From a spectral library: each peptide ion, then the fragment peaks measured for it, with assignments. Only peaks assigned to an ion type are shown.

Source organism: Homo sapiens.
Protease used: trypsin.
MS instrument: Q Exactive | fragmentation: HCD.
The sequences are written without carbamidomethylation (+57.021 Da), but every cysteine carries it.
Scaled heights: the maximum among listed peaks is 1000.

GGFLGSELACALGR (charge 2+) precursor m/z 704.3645
- 102.056,148 immonium E
- 120.082,1000 immonium F
- 175.121,177 y1
- 177.104,150 GF-CO internal
- 189.089,122 SE-CO internal
- 199.071,169 SE-H2O internal
- 205.099,157 GF internal
- 217.086,176 SE internal
- 232.141,149 y2
- 262.122,545 b3
- 274.108,120 GSE internal
- 576.298,168 y5
- 647.334,321 y6
- 760.420,292 y7
- 889.470,210 y8
- 976.495,283 y9
- 1033.520,909 y10
Chance of being right: 0.99

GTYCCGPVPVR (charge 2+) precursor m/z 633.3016
- 131.083,80 a2
- 133.044,174 immonium C(cam)
- 136.077,857 immonium Y
- 159.077,96 b2
- 175.121,263 y1
- 304.133,206 b3-H2O
- 321.070,62 CC internal
- 324.106,117 YC internal
- 354.220,104 y3-NH3
- 371.245,1000 y3
- 472.731,106 y8++
- 482.177,44 b4
- 567.369,273 y5
- 624.395,648 y6
- 784.424,760 y7
- 944.458,564 y8
- 1107.513,155 y9
Chance of being right: 0.99

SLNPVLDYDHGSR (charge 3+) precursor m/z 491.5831
- 110.073,112 immonium H
- 136.077,155 immonium Y
- 169.135,320 PV-CO internal
- 173.131,1000 a2
- 175.121,67 y1
- 197.131,244 PV internal
- 201.126,326 b2
- 212.107,68 NP internal
- 228.139,59 LN internal
- 311.177,93 NPV internal
- 319.180,79 y3
- 367.667,69 y6++
- 386.862,91 y10+++
- 425.186,94 y7++
- 456.237,308 y4
- 481.728,184 y8++
- 531.264,70 y9++
- 571.278,55 y10-NH3++
- 579.792,195 y10++
- 734.330,137 y6
- 849.359,289 y7
- 962.443,420 y8
- 1061.497,85 y9
Chance of being right: 0.99

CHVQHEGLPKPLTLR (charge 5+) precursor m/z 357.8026
- 158.094,106 y1-NH3
- 175.121,658 y1
- 183.151,226 LP-CO internal
- 211.147,109 LP internal
- 226.159,523 PK internal
- 271.179,108 y2-NH3
- 288.207,972 y2
- 298.098,280 b2
- 331.648,195 b5++
- 371.240,116 y3-H2O
- 389.256,437 y3
- 396.170,323 b6++
- 412.777,129 y7++
- 416.169,296 b7-NH3++
- 424.682,1000 b7++
- 466.246,108 b12+++
- 481.229,157 b8++
- 525.237,123 b4
- 581.390,178 y5-H2O
- 582.369,106 y5-NH3
- 599.397,756 y5
- 961.430,167 b8
Chance of being right: 0.99

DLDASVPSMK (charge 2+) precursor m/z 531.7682
- 84.082,133 immonium K-NH3
- 86.097,767 immonium L/I
- 88.040,69 a1
- 129.104,979 y1-H2O
- 130.087,96 y1-NH3
- 147.114,272 y1
- 159.079,75 AS internal
- 187.073,64 DA internal
- 201.126,1000 a2
- 229.122,245 b2
- 344.148,131 b3
- 462.245,521 y4
- 648.340,123 y6
- 719.382,114 y7
- 834.414,253 y8
Chance of being right: 0.99